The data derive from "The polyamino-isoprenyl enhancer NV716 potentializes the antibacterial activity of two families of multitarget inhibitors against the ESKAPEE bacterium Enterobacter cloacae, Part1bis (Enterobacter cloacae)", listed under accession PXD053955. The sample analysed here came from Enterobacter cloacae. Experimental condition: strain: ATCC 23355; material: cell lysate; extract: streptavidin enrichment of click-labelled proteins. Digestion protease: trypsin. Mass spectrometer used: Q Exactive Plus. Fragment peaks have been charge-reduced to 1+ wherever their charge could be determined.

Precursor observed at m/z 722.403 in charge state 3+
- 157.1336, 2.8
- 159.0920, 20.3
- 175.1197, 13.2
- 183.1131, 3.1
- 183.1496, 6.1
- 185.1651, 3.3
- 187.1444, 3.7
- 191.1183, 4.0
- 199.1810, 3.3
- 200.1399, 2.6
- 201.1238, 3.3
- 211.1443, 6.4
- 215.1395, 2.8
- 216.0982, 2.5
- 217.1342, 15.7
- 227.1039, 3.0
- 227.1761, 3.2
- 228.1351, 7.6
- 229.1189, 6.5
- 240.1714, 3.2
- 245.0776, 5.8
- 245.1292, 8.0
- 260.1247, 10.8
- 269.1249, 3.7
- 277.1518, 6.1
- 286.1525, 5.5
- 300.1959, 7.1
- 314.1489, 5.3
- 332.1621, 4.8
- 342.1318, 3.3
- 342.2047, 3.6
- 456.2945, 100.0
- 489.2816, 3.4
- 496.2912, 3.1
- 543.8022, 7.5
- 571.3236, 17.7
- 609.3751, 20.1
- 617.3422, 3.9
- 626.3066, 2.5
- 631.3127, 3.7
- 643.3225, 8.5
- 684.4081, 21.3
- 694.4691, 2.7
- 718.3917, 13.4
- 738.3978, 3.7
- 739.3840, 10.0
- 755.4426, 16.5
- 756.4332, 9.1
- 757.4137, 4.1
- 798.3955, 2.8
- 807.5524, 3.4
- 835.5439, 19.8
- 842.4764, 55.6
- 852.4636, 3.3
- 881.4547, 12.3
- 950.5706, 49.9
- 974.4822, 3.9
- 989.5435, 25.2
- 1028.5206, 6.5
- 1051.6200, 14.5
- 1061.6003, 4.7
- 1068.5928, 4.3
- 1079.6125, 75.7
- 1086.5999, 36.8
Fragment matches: 175.1197 = y(1) +R; 456.2945 = y(4) +PAL; 571.3236 = y(5) +D; 684.4081 = y(6) +L; 755.4426 = y(7) +A; 842.4764 = y(8) +S; 989.5435 = y(9) +F; 1086.5999 = y(10) +P; 543.8022 = y(10)++; 286.1525 = b(2) +ER; 496.2912 = b(4) +PL; 609.3751 = b(5) +L; 835.5439 = b(7) +LL; 950.5706 = b(8) +D; 1079.6125 = b(9) +E; 1068.5928 = y(10)-H2O; 269.1249 = b(2)-NH3; 1061.6003 = b(9)-H2O; 807.5524 = a(7); 1051.6200 = a(9); 183.1496 = int. PL-CO; 199.1810 = int. LL-CO; 201.1238 = int. LD-CO; 211.1443 = int. PL; 217.1342 = int. PF-CO; 227.1039 = int. EP; 227.1761 = int. LL; 229.1189 = int. LD; 245.0776 = int. DE; 245.1292 = int. PF; 314.1489 = int. PFS-H2O; 332.1621 = int. PFS; 342.1318 = int. DEP; 342.2047 = int. LLD; 631.3127 = int. PFSALD
Sequence: ERPLLLLDEPFSALDPALR (firm, 99%)
Bonds covered: 13 of 18
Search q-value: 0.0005
Organism: Enterobacter cloacae
Precursor neutral mass: 2164.187 Da